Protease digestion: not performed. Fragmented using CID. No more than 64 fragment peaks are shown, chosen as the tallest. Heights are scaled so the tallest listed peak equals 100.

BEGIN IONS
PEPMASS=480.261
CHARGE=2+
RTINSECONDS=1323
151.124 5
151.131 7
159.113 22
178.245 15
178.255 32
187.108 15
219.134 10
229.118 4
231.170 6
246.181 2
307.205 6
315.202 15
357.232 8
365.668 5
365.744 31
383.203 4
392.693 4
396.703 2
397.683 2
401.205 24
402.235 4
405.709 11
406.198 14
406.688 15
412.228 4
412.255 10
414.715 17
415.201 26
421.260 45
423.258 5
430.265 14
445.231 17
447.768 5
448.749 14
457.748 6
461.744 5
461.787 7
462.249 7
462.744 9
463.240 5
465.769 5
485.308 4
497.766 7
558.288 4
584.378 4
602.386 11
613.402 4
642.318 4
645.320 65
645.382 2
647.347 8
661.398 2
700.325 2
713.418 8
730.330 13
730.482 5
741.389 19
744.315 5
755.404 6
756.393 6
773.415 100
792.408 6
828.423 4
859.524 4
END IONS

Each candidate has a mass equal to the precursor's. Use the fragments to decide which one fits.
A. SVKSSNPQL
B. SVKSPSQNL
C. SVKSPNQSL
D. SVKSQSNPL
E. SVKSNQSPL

The answer is C. Matched b and y ions: 8 for A, 8 for B, 10 for C, 8 for D and 8 for E.

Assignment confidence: very high, 99%
Interpreted peaks: 159.113 is a2, 187.108 is b2, 219.134 is y2, 315.202 is b3, 402.235 is b4, 405.709 is b8-H2O++, 406.198 is b8-NH3++, 412.255 is int(VKSP), 414.715 is b8++, 558.288 is y5, 645.320 is y6, 741.389 is b7, 755.404 is y7-H2O, 756.393 is y7-NH3, 773.415 is y7, 828.423 is b8